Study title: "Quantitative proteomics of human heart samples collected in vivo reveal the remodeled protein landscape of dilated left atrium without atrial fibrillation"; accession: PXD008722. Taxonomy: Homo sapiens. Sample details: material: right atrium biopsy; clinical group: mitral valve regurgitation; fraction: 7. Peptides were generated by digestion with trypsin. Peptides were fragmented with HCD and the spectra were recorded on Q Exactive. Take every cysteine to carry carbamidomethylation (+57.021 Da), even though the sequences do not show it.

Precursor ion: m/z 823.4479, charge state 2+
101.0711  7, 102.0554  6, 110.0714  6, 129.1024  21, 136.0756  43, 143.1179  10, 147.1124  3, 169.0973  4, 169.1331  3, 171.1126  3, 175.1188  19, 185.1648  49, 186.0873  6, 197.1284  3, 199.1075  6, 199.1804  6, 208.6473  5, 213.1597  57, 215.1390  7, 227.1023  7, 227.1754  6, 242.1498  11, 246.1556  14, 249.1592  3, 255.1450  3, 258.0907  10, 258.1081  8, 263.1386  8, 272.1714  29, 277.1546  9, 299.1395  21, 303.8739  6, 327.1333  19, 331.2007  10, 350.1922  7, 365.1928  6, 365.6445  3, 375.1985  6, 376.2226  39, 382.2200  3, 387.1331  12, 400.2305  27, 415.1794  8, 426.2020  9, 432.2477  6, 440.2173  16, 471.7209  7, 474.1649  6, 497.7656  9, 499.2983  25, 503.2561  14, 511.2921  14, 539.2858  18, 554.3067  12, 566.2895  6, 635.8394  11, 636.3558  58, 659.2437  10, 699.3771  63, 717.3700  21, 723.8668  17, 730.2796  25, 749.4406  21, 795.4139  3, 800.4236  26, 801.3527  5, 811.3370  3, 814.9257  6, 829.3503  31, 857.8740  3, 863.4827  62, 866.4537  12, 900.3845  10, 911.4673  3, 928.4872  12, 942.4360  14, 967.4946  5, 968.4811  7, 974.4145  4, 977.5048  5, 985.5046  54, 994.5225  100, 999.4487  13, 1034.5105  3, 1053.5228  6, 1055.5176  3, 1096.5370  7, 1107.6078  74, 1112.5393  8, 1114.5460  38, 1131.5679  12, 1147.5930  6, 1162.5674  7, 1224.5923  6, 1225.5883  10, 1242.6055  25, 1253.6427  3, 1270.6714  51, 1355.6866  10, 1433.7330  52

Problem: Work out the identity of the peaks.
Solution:
  175.1188 y1 +R
  272.1714 y2 +P
  400.2305 y3 +Q
  499.2983 y4 +V
  636.3558 y5 +H
  749.4406 y6 +I
  863.4827 y7 +N
  432.2477 y7++
  994.5225 y8 +M
  497.7656 y8++
  1107.6078 y9 +L
  554.3067 y9++
  1270.6714 y10 +Y
  635.8394 y10++
  1433.7330 y11 +Y
  717.3700 y11++
  213.1597 b2 +IV
  376.2226 b3 +Y
  539.2858 b4 +Y
  1147.5930 b9
  255.1450 y2-NH3
  382.2200 y3-H2O
  977.5048 y8-NH3
  1253.6427 y10-NH3
  185.1648 a2
  511.2921 a4
  814.9257 precursor-NH3++
  249.1592 int YL-CO
  263.1386 int VY
  277.1546 int YL
  299.1395 int YY-CO
  327.1333 int YY
  365.1928 int NIH
  426.2020 int VYY
  440.2173 int YYL
  101.0711 immonium Q
  110.0714 immonium H
  136.0756 immonium Y

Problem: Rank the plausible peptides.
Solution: IVYYLMNIHVQPR (prob. 0.99)

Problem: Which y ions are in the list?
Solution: y1, y2, y3, y4, y5, y6, y7, y8, y9, y10 and y11.

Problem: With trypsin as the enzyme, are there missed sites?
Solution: Zero missed sites.